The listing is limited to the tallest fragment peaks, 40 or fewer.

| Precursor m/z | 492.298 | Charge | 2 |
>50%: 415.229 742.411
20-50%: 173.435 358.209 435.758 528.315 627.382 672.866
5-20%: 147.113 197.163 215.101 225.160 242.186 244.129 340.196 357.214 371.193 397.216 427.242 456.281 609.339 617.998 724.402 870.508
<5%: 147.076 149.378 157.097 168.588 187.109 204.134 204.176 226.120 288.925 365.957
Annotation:
y1 +K: 147.113
y2 +G: 204.134
y4 +PG: 358.209
y5 +G: 415.229
y6 +I: 528.315
y7 +V: 627.382
y8 +D: 742.411
y9 +K: 870.508
y9 2+: 435.758
b2 +IK: 242.186
b3 +D: 357.214
b4 +V: 456.281
y2-NH3: 187.109
y3-NH3: 244.129
y4-H2O: 340.196
y8-H2O: 724.402
y9-NH3 2+: 427.242
b2-NH3: 225.160
internal DV: 215.101
Match: IKDVIGPGGK
Estimated confidence: very strong
Mods: none | Protein match: Polyribonucleotide nucleotidyltransferase (pnp, Q18BI4) | Residues: 567-576 | Protein's organism: Clostridioides difficile | Order taken from the database: P7-G8

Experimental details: Source species: Clostridioides difficile 630. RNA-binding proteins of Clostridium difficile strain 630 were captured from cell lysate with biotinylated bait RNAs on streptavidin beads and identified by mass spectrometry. The sample: strain: 630; material: cell lysate; extract: RNA-bait pull-down eluate (streptavidin beads). Cleaved with trypsin. Spectra from Orbitrap Fusion, fragmentation method HCD.